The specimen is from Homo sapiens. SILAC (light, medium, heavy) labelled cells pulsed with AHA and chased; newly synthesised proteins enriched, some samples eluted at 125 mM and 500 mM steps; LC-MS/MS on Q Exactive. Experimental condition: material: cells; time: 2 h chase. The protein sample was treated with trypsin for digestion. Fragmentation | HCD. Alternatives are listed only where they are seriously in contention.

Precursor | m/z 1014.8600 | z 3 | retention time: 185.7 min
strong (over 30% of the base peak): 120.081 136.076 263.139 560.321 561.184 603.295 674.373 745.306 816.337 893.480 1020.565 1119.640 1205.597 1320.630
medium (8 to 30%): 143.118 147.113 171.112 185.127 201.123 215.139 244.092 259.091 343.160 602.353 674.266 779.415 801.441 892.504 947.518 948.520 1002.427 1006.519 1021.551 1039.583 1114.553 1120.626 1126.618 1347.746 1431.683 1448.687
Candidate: LWHQLTLQVLDFVQDPC[+57.0215]FAQGDGLIK isolated at M+1
Certainty: 90%
Alternative assignments: none in contention
Calculated monoisotopic mass: 3040.5481 Da
Intensity explained: 60%
Species: Homo sapiens
Measured neutral mass: 3041.558 Da (M+1 peak)
Order not shown by the fragments: L1-T6, L10-D11, F12-V13, P16-C17, A19-Q20, G21-I25
Peaks accounted for:
120.081 F immonium
143.118 internal GL-28
147.113 y1
171.112 internal GL
215.139 internal LT
244.092 internal QD
343.160 internal VQD
560.321 b9^2
602.353 y6
603.295 y11^2
674.373 b11^2
779.415 b6
801.441 y8
892.504 b7
948.520 y9
1020.565 b8
1119.640 b9
1205.597 y11
1320.630 y12
1347.746 b11
1431.683 y13-17
1448.687 y13